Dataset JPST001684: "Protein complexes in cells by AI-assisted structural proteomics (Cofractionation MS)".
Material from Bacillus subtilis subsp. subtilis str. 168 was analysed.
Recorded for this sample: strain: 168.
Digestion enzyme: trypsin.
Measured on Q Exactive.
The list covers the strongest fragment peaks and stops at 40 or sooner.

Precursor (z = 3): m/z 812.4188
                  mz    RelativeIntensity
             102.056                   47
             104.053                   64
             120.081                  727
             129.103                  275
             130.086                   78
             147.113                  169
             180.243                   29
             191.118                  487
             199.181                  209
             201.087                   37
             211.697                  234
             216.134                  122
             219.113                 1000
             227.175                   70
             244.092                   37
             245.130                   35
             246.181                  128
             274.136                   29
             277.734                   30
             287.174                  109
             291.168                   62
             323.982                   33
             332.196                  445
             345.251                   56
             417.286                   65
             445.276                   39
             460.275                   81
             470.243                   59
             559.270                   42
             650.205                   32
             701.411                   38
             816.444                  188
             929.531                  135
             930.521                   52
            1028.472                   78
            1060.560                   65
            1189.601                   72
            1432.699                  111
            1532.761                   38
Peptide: FALIDESKVDQEMLDQIDVVK
Est. probability: 0.99
Cleavages seen: 13 of 20 | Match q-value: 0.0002 | Species: Bacillus subtilis | Order taken from the database: F1-A2, D5-V9, D10-Q11, Q16-I17
Ions assigned:
102.056  imm E
104.053  imm M
120.081  imm F
129.103  y1-H2O
130.086  y1-NH3
147.113  y1
191.118  a2
199.181  int(LI-CO)
216.134  int(SK)
219.113  b2
227.175  int(LI)
244.092  int(DQ)
245.130  int(ML)
246.181  y2
332.196  b3
345.251  y3
417.286  a4
445.276  b4
460.275  y4
701.411  y6
816.444  y7
929.531  y8
1060.560  y9
1189.601  y10
1432.699  y12